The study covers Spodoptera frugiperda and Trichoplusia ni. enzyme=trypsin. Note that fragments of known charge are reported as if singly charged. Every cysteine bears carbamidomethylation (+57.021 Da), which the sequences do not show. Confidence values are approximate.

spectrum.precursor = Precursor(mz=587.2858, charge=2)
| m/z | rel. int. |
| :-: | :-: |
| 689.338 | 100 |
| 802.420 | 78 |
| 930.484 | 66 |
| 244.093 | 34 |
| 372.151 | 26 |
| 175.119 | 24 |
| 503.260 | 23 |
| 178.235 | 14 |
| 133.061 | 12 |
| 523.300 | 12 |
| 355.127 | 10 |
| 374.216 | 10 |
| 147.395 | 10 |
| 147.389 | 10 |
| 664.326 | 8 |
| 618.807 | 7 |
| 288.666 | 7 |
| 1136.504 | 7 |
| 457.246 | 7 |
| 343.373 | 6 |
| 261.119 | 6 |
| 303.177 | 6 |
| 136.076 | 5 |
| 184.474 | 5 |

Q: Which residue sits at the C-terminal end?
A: Arginine (R)

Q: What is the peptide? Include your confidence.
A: DQQLWEAQR
Match confidence: 99%

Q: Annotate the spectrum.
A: 689.338 is y5 | 802.420 is y6 | 930.484 is y7 | 244.093 is b2 | 372.151 is b3 | 175.119 is y1 | 503.260 is y4 | 355.127 is b3-NH3 | 374.216 is y3 | 303.177 is y2

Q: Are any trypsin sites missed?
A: No site was missed.